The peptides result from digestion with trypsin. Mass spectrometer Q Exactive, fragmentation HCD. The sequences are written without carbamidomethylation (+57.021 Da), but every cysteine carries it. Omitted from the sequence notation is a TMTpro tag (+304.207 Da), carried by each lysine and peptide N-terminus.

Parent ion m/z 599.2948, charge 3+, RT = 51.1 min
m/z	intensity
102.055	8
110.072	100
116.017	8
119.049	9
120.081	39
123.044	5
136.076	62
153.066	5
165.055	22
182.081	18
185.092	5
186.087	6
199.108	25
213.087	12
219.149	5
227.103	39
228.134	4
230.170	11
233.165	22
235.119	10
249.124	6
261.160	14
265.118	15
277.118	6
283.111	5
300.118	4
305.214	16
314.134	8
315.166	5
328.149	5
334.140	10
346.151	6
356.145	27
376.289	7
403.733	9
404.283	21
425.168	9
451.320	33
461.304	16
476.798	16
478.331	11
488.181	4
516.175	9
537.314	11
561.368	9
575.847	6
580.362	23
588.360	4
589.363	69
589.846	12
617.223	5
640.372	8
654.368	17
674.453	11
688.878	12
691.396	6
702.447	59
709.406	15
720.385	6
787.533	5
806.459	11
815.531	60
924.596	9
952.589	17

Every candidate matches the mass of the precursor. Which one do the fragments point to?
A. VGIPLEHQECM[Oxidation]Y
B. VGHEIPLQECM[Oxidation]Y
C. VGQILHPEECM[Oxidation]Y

C, that is, VGQILHPEECM[Oxidation]Y.

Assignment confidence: 99%
Ion assignments:
102.055 imm. E
110.072 imm. H
136.076 imm. Y
182.081 y1+
186.087 GQ internal
199.108 PE-CO internal
227.103 PE internal
235.119 HP internal
265.118 y2-CH4SO+
305.214 intact tag
356.145 PEE internal
376.289 a1+
404.283 b1+
461.304 b2+
476.798 b6++
516.175 PEEC internal
561.368 a3+
589.363 b3+
589.846 b8++
654.368 b9++
674.453 a4+
702.447 b4+
787.533 a5+
815.531 b5+
924.596 a6+
952.589 b6+